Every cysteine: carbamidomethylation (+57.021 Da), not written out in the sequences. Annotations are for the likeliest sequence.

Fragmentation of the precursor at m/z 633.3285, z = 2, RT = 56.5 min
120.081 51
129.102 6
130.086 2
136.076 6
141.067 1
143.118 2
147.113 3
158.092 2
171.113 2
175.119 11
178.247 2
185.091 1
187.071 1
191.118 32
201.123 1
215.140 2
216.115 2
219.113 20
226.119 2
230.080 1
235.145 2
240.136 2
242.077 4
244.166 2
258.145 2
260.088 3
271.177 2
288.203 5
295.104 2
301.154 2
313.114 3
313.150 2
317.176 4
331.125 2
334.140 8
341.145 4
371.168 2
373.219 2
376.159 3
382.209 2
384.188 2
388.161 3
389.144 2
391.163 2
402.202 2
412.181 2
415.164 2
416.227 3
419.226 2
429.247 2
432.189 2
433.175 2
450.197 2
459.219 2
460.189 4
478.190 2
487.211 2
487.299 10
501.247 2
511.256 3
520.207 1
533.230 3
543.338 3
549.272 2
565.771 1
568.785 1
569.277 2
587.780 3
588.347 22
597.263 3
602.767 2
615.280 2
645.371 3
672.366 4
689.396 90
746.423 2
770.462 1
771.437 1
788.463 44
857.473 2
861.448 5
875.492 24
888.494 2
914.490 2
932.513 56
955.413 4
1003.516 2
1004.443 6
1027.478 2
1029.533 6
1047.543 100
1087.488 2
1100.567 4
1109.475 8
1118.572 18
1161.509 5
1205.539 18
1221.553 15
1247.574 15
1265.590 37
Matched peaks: {"y1 +R": 175.119, "y2 +L": 288.203, "y4 +AQ": 487.299, "y5 +T": 588.347, "y6 +T": 689.396, "y7 +V": 788.463, "y8 +S": 875.492, "y9 +G": 932.513, "y10 +N[+0.9840]": 1047.543, "y11 +A": 1118.572, "b2 +FA": 219.113, "b3 +N[+0.9840]": 334.140, "b4 +G": 391.163, "b5 +S": 478.190, "y1-NH3": 158.092, "y2-NH3": 271.177, "y6-NH3": 672.366, "y7-NH3": 771.437, "y8-H2O²⁺": 429.247, "y10-H2O": 1029.533, "y11-H2O": 1100.567, "a2": 191.118, "a5": 450.197, "internal-AN[+0.9840]": 187.071, "internal-VT": 201.123, "internal-N[+0.9840]GS-H2O": 242.077, "internal-N[+0.9840]GS": 260.088, "internal-AN[+0.9840]GS": 331.125, "internal-TTAQ": 402.202, "F immonium": 120.081}
Plausible peptides: {"FAN[+0.9840]GSVTTAQLR": 0.99}
Theoretical neutral mass: 1264.6412 Da; Explained intensity: 68%; Cleavages seen: 10 of 11; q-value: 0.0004; Residues the ladder does not order: A9-Q10

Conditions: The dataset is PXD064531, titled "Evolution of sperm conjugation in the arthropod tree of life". Sample details: organism: Cuerna striata; material: spermatostyles (pooled from several males); extract: SDS-PAGE gel slice, in-gel tryptic digest; fraction: gel slice 2. Proteins were proteolysed with trypsin. The spectra were recorded on Orbitrap Fusion Lumos.